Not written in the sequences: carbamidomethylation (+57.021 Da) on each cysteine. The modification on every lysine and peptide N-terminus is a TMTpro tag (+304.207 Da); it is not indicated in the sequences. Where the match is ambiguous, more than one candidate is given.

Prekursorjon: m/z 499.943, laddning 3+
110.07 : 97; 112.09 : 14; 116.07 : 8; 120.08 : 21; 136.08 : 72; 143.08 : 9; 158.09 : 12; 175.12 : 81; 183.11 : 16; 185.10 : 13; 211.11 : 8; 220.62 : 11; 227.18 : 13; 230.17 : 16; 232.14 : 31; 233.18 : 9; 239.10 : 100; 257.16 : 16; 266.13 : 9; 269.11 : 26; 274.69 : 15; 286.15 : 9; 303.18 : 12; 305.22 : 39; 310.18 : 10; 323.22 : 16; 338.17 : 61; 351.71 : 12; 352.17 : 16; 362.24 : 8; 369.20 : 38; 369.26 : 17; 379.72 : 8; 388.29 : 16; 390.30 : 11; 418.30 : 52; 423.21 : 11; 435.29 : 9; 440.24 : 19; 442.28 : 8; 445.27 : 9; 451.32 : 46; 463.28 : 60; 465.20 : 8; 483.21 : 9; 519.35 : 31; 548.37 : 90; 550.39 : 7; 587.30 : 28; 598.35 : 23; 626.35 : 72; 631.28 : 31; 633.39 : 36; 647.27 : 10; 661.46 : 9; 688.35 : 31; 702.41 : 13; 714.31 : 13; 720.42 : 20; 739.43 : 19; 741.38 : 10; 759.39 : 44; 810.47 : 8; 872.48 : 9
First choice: GTYLATFHQR (almost certain)
Calculated monoisotopic mass: 1496.8061 Da
Intensity explained: 46%
Backbone bonds with an ion: 9 of 9
Protein match: Eukaryotic translation initiation factor 3 subunit B (EIF3B, P55884)
Residues: 346-355
Organism: Homo sapiens
Order taken from the database: none
Peak annotations: y1 = 175.12; y2 = 303.18; y3 = 440.24; y3^2 = 220.62; y4 = 587.30; y5 = 688.35; y6 = 759.39; y7 = 872.48; b1 = 362.24; b2 = 463.28; b3 = 626.35; b4 = 739.43; b5 = 810.47; y1-NH3 = 158.09; y2-NH3 = 286.15; y3-NH3 = 423.21; y6-H2O = 741.38; b2-H2O = 445.27; a2 = 435.29; a3 = 598.35; int. HQ = 266.13; imm. H = 110.07; imm. R-NH3 = 112.09; imm. F = 120.08; imm. Y = 136.08; intact tag = 305.22

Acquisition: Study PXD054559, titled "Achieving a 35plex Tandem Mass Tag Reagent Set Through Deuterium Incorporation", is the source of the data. Biological source: Homo sapiens. The study extends TMTpro isobaric tagging to a 35-plex set by adding deuterium-containing reporter variants, normalising non-deuterated and deuterated channels as separate sub-plexes joined by a bridge channel. The approach was applied to compare protein expression between human cell lines and to a cysteine chemoproteomics experiment for compounds binding Pin1 cysteine-113. Recorded for this sample: material: cells. The peptides result from digestion with trypsin. These are HCD spectra.